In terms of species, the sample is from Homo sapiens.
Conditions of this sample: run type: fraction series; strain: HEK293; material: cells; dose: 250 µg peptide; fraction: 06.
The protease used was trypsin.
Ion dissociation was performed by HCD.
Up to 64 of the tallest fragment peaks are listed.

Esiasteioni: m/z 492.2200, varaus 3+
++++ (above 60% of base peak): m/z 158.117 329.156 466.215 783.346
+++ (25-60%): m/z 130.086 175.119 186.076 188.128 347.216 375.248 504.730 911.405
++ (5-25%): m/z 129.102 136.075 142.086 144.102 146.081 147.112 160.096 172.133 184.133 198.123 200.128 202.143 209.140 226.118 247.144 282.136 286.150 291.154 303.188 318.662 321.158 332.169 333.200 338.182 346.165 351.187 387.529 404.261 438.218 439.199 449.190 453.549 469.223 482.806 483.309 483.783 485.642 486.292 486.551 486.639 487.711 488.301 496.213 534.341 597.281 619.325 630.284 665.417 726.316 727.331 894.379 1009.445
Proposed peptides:
- DGRHPQGEQMYR with an M+1 precursor 90%
Modifications: none
Elemental formula: C60H92N22O20S
Explained intensity: 46%
Cleavages seen: 10 of 11
Protein match: Plectin (PLEC, Q15149)
Protein positions: 598-609
Organism: Homo sapiens
Precursor neutral mass: 1473.638 Da (M+1 peak)
Peak annotations: Y immonium 136.075; y1 175.119; internal PQ-CO 198.123; internal PQ 226.118; b5^2+ 282.136; y2-NH3 321.158; b3 329.156; y2 338.182; b6^2+ 346.165; internal GRH 351.187; a4 438.218; b8^2+ 439.199; b4-NH3 449.190; y11^3+ 453.549; b4 466.215; y3 469.223; y8-NH3^2+ 496.213; y8^2+ 504.730; y4 597.281; y5 726.316; y6 783.346; y7-NH3 894.379; y7 911.405